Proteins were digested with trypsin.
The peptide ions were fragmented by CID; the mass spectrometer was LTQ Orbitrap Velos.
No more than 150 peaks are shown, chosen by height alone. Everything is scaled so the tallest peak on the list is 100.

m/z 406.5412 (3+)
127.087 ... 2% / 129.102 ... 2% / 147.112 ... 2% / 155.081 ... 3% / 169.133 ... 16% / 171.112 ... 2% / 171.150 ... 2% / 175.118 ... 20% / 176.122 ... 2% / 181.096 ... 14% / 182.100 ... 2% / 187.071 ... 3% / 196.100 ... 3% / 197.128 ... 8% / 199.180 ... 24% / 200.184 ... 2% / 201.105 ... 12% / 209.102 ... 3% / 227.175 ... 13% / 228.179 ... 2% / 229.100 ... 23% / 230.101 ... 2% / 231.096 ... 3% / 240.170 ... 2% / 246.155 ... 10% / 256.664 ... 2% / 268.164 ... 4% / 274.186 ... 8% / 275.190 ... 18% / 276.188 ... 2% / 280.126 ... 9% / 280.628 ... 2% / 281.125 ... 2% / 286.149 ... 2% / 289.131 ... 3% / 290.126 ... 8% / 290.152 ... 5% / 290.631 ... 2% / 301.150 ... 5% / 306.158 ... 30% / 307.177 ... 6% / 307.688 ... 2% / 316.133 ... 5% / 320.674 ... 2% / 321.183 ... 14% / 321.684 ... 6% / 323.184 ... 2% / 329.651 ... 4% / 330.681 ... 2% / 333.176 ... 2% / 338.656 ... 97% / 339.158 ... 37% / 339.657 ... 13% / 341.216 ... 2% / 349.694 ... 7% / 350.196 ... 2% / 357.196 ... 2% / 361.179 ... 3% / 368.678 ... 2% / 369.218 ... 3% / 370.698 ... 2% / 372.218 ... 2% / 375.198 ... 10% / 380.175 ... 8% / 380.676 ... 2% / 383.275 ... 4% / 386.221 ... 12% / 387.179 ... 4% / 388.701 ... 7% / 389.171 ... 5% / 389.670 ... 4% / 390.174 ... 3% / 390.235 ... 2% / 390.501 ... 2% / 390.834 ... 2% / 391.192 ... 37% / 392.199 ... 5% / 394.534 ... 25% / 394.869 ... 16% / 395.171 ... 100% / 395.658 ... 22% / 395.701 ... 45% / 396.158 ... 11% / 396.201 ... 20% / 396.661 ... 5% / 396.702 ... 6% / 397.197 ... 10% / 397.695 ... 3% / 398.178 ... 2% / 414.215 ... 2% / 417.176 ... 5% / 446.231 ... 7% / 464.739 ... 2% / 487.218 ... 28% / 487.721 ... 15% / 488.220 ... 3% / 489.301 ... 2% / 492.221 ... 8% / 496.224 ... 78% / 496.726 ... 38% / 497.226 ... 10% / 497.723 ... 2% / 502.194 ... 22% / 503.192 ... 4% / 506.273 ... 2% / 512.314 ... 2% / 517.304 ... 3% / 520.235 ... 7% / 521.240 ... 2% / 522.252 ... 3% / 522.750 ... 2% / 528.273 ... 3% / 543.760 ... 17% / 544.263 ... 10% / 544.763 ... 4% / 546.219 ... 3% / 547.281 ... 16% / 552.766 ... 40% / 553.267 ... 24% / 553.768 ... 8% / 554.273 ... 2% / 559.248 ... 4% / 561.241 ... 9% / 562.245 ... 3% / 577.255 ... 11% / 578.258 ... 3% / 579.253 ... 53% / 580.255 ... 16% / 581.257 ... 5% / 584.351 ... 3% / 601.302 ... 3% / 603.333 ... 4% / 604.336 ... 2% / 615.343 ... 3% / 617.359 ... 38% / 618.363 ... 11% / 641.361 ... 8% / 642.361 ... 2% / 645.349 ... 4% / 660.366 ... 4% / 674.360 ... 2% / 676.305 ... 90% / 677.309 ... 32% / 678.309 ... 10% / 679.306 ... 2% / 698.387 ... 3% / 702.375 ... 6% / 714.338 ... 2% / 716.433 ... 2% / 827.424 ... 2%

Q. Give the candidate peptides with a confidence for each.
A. LLREEGETDR
Est. probability: 0.99
Could also be: none in contention

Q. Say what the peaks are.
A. y1 +R (175.118), y3 +TD (391.192), y3 2+ (196.100), y4 +E (520.235), y5 +G (577.255), y5 2+ (289.131), y8 2+ +REE (496.224), y9 2+ +L (552.766), b2 +LL (227.175), b3 +R (383.275), b4 +E (512.314), b4 2+ (256.664), b5 +E (641.361), b5 2+ (321.183), b6 +G (698.387), b6 2+ (349.694), b7 +E (827.424), b7 2+ (414.215), b8 2+ +T (464.739), b9 2+ +D (522.252), y5-H2O (559.248), y5-H2O 2+ (280.126), y8-H2O 2+ (487.218), y9-H2O 2+ (543.760), a2 (199.180), LREE internal (528.273), y1 13C (176.122), a2 13C (200.184), b2 13C (228.179), y5-H2O 2+ 13C (280.628), b5 2+ 13C (321.684), b6 2+ 13C (350.196), y3 13C (392.199), y8-H2O 2+ 13C (487.721), y8-H2O 2+ 13C2 (488.220), y8 2+ 13C (496.726), y8 2+ 13C2 (497.226), y8 2+ 13C3 (497.723), y4 13C (521.240), b9 2+ 13C (522.750), y9-H2O 2+ 13C (544.263), y9-H2O 2+ 13C2 (544.763), y9 2+ 13C (553.267), y9 2+ 13C2 (553.768), y9 2+ 13C3 (554.273), y5 13C (578.258), b5 13C (642.361)

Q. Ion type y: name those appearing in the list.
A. y1, y3, y4, y5, y8 and y9.